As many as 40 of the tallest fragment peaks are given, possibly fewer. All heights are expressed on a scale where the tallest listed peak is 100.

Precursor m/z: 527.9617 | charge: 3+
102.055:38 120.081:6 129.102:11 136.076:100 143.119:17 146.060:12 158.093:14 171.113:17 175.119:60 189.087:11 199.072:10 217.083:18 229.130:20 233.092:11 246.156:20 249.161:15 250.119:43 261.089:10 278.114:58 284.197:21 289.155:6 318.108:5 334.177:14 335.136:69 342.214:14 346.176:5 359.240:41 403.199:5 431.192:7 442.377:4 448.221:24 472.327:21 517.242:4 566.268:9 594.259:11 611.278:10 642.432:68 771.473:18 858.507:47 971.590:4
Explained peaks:
* 136.08 = imm(Y)
* 335.14 = b3
* 642.43 = y6
* 175.12 = y1
* 278.11 = b2
* 858.51 = y8
* 250.12 = a2
* 359.24 = y3
* 102.06 = imm(E)
* 448.22 = b4
* 472.33 = y4
* 284.20 = internal-LGL
* 229.13 = y2-NH3
* 246.16 = y2
* 217.08 = internal-SE
* 771.47 = y7
* 143.12 = internal-GL-CO
* 171.11 = internal-GL
* 158.09 = y1-NH3
* 334.18 = internal-YGL
* 342.21 = y3-NH3
* 189.09 = internal-SE-CO
* 594.26 = b5-NH3
* 611.28 = b5
* 199.07 = internal-SE-H2O
* 261.09 = b2-NH3
* 431.19 = b4-NH3
* 318.11 = b3-NH3
* 971.59 = y9
Call: NYGLYISELGLLAR, probability 99%
Modified residues: none
Chemical formula: C73H116N18O21
Calculated monoisotopic mass: 1580.8562 Da
Error: +4.4 ppm
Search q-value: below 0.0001
Precursor neutral mass: 1580.863 Da

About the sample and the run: Sample details: material: cell pellet. Digest: trypsin. Which instrument? Q Exactive.